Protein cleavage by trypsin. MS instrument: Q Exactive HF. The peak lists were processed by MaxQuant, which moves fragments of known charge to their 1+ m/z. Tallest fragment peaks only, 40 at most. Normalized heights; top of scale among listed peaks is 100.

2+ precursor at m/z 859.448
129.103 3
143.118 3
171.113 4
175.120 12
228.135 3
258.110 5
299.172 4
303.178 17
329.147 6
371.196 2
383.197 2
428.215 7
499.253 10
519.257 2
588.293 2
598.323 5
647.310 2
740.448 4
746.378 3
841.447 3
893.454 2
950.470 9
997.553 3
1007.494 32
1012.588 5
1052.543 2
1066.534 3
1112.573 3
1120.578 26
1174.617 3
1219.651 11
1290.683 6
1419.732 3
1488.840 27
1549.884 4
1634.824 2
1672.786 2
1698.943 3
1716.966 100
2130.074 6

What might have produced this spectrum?
AVQEAVIGGFVQTDQR - firm

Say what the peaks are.
175.120: y1; 303.178: y2; 519.257: y4; 647.310: y5; 746.378: y6; 893.454: y7; 950.470: y8; 1007.494: y9; 1120.578: y10; 1219.651: y11; 1290.683: y12; 1419.732: y13; 171.113: b2; 299.172: b3; 428.215: b4; 499.253: b5; 598.323: b6; 143.118: a2; 228.135: int VQ; 258.110: int QE; 329.147: int QEA

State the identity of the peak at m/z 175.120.
That peak, m/z 175.120, is y1: the last residue (R), charge 1+.

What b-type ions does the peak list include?
b2, b3, b4, b5 and b6.